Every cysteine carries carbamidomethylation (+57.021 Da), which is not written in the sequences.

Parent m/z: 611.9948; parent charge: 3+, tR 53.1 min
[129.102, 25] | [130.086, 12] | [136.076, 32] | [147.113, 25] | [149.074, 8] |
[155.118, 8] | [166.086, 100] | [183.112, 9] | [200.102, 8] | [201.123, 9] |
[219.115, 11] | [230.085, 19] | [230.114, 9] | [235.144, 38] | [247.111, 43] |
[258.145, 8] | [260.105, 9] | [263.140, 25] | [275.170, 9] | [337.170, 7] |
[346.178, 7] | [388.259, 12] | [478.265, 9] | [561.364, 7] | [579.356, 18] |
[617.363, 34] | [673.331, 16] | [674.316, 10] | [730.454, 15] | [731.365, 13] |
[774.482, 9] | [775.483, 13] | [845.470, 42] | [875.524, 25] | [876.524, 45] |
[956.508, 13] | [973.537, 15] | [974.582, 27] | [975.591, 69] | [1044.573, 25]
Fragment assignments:
* 147.113 = y1
* 275.170 = y2
* 388.259 = y3
* 617.363 = y5
* 730.454 = y6
* 845.470 = y7
* 973.537 = y8
* 1044.573 = y9
* 263.140 = b2
* 129.102 = y1-H2O
* 130.086 = y1-NH3
* 258.145 = y2-NH3
* 956.508 = y8-NH3
* 478.265 = y8-H2O++
* 673.331 = b7-H2O
* 674.316 = b7-NH3
* 235.144 = a2
* 200.102 = int(AQ)
* 230.114 = int(TQ)
* 136.076 = imm. Y
Candidates:
1. VYVGNASVAQDITQLQK, very high
Modifications: none
Chemical formula: C80H132N22O27
Calculated mass: 1832.9632 Da
Precursor mass error: -0.4 ppm
Share of listed intensity explained: 46%
Cleavages seen: 9 of 16
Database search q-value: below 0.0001
Source protein: Dual specificity protein phosphatase 3 (Dusp3, Q9D7X3)
Position in protein: 37-53
Species: Mus musculus
Observed mass: 1832.963 Da

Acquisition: Species listed for the study: Homo sapiens and Mus musculus. Experimental condition: strain: C57BL/6; material: cerebellum; genotype: Sacs knockout; extract: whole tissue lysate (8 M urea); method: Orbitrap Exploris 480. Digestion enzyme: trypsin. How were the ions fragmented? By HCD.